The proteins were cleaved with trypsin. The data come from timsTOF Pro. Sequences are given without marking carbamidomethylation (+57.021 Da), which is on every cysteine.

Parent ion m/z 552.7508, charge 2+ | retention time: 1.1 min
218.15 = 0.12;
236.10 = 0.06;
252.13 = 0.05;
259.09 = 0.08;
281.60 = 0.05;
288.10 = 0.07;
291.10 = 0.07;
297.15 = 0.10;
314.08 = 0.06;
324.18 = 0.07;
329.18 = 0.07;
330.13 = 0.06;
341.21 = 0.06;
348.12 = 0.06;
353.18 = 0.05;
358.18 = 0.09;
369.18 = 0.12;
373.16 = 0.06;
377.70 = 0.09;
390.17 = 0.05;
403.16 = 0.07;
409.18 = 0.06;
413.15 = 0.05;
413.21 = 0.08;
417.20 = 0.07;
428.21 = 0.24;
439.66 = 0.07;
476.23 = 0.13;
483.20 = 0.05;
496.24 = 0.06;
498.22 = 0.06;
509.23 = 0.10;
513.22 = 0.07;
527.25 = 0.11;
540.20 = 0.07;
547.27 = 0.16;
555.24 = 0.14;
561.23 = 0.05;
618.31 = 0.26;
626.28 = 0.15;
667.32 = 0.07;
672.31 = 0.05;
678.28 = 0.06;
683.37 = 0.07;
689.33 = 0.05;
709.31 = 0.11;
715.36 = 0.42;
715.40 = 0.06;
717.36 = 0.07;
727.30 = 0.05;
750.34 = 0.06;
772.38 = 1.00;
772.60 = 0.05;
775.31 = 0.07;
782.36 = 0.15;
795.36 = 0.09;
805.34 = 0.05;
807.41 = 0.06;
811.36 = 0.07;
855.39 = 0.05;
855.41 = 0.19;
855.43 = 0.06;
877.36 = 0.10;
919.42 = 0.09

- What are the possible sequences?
  GQM(ox)GPAAEEAK 0.99

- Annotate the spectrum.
  218.15  y2
297.15  internal GPAA
329.18  y3-H2O
358.18  y7(2+)
369.18  internal PAAE
377.70  y8-H2O(2+)
476.23  y4
498.22  internal PAAEE
547.27  y5
618.31  y6
715.36  y7
772.38  y8
855.41  y9-CH4SO
919.42  y9

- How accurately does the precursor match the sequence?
  The m/z calculates to 552.7531, so the error is -4.2 ppm.